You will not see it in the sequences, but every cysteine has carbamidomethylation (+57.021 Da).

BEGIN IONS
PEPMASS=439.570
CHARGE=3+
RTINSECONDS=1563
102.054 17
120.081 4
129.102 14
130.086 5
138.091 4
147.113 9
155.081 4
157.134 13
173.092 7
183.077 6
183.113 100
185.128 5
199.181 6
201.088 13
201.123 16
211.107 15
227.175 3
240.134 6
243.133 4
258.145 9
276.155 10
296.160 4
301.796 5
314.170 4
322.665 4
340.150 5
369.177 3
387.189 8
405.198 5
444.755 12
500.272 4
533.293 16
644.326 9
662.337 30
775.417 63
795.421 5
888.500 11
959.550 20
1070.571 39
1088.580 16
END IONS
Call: EVEALLEKEEK (prob. 0.99)
Mods: none
Molecular formula: C57H97N13O22
Monoisotopic mass: 1315.6871 Da
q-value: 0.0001
From protein: Bis(5'-adenosyl)-triphosphatase (SMACR_00924, A0A8S8ZTG0)
Species: Sordaria macrospora
Neutral mass: 1315.688 Da
Residues whose order the peaks leave open: E1-V2
Peak annotations: 775.417 y6; 1070.571 y9-H2O; 662.337 y5; 959.550 y8; 102.054 a1; 533.293 y4; 201.123 a2; 1088.580 y9; 211.107 b2-H2O; 129.102 y1-H2O; 201.088 int EA; 157.134 int AL-CO; 444.755 y7++; 888.500 y7; 276.155 y2; 258.145 y2-H2O; 644.326 y5-H2O; 147.113 y1; 387.189 y3-H2O; 173.092 int EA-CO; 199.181 int LL-CO; 183.077 int EA-H2O; 340.150 b3-H2O; 130.086 y1-NH3; 185.128 int AL; 405.198 y3; 314.170 int EAL; 322.665 y5-H2O++; 243.133 int LE; 500.272 int LEKE; 296.160 int EAL-H2O; 227.175 int LL

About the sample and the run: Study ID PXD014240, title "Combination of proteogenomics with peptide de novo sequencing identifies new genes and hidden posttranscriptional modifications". Origin (species): Sordaria macrospora. The sample: strain: R19027 (wild type); genotype: wild type; genome: PRJNA391581; material: mycelium; time: 7 days; medium: BMM liquid medium; method: trypsin digestion, pH 8. The peptides result from digestion with trypsin.